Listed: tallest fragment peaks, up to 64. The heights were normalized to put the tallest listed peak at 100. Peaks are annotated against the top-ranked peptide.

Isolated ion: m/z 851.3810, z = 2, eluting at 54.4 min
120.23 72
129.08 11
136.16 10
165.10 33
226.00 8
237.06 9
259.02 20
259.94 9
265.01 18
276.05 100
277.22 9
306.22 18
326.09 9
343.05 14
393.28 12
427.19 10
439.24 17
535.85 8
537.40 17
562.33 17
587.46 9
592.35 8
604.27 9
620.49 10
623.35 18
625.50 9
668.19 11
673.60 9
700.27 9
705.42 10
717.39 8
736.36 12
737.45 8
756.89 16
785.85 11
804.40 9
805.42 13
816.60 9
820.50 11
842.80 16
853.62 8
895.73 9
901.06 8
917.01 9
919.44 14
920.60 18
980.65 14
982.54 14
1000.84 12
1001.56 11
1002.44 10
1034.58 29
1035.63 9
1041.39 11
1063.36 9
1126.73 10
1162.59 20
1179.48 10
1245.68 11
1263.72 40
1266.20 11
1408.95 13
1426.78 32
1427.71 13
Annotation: b2 at 276.05, y10 at 1263.72, y11 at 1426.78, y8 at 1034.58, y9 at 1162.59, y2 at 306.22, y4 at 562.33, b3 at 439.24, y7 at 919.44, y11 M+1 at 1427.71, imm. Y at 136.16, y6 at 804.40, y8 M+1 at 1035.63
First choice: FQYTQDDLEQQMR
Confidence: 99%
Alternatives: -
Mods: none
Theoretical neutral mass: 1700.7464 Da
Error: +0.6 ppm
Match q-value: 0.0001

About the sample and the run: Organism: Methylorubrum extorquens PA1. Proteins were digested with trypsin. Spectra were acquired by HCD fragmentation; the instrument was Orbitrap Fusion. Fragment tolerance: 0.5 m/z.